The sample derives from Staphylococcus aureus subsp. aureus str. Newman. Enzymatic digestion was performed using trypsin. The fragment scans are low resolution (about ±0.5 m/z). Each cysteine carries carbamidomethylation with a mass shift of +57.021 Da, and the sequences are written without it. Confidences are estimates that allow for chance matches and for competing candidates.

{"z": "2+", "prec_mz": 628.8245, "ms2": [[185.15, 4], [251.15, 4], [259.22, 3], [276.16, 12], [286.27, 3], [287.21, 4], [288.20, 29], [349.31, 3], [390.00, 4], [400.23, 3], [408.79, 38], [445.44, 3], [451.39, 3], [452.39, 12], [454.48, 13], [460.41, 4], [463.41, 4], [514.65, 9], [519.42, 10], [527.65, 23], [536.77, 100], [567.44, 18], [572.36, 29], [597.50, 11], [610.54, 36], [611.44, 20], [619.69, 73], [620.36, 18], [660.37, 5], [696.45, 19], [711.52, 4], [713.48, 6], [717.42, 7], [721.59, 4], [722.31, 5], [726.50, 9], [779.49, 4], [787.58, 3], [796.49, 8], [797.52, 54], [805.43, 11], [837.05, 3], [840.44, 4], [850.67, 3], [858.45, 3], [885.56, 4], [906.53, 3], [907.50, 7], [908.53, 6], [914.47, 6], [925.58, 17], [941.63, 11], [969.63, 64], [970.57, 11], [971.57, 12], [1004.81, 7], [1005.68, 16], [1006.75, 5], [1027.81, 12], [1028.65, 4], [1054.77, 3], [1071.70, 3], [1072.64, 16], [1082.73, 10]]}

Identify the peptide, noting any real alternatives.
{"LAFQTEDMK[+8.0142]R[+10.0083]": "confident, 99%"}

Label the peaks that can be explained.
y3 at 452.39, y4 at 567.44, y5 at 696.45, y6 at 797.52, y7 at 925.58, y7²⁺ at 463.41, y9²⁺ at 572.36, b4 at 460.41, b7 at 805.43, y6-H2O at 779.49, y7-H2O at 907.50, y7-H2O²⁺ at 454.48, b7-H2O at 787.58, y8²⁺ or b9²⁺ at 536.77, y8 or b9 at 1072.64, prec-H2O²⁺ at 619.69

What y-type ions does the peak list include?
y3, y4, y5, y6, y7 and y9.

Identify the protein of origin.
Uncharacterized protein (NWMN_1102, A0A0H3KFX5), residues 114 to 123.